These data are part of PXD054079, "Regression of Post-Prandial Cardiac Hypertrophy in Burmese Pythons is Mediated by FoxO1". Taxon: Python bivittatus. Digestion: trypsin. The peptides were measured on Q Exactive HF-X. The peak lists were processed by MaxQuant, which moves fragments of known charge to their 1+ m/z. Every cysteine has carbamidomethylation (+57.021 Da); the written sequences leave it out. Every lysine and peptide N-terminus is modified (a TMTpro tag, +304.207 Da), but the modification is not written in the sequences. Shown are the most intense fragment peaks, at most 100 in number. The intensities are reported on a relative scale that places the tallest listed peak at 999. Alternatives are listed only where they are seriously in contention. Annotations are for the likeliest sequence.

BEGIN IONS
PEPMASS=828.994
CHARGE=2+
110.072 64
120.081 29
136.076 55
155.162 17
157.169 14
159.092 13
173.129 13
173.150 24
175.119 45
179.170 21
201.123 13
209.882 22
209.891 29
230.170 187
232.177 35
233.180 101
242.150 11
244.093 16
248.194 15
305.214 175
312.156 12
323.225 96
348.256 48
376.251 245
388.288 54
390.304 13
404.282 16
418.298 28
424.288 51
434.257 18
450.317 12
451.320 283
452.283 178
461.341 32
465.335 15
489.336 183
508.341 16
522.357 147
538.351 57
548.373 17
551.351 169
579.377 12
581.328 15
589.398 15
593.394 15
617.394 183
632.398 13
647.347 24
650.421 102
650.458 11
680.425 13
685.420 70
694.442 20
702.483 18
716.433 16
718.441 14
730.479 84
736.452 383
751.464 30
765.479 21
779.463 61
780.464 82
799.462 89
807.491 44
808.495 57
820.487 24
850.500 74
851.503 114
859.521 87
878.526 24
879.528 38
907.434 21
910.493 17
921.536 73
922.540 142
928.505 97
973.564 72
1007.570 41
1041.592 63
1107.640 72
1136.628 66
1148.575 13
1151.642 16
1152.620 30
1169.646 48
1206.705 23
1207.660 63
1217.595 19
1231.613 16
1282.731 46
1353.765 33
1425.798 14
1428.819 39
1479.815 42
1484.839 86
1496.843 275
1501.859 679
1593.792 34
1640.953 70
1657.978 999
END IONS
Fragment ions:
y(1): 451.320
y(2): 538.351
y(4): 736.452
y(5): 807.491
y(6): 878.526
y(7): 1007.570
b(1): 452.283
b(2): 551.351
b(3): 650.421
b(4): 779.463
b(5): 850.500
b(6): 921.536
y(4)-H2O: 718.441
a(1): 424.288
a(4): 751.464
prec-NH3^2: 820.487
immonium F: 120.081
tag ion: 305.214
Suggested sequence: FVVEAAPTSK (99%)
Modifications: only the fixed ones
Calculated monoisotopic mass: 1655.9744 Da
Bond coverage: 8 of 9
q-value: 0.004
Protein match: Synaptopodin 2-like protein (SYNPO2L, A0A9F2WL63)
Protein positions: 754-763
Taxon: Python bivittatus
Measured neutral mass: 1655.973 Da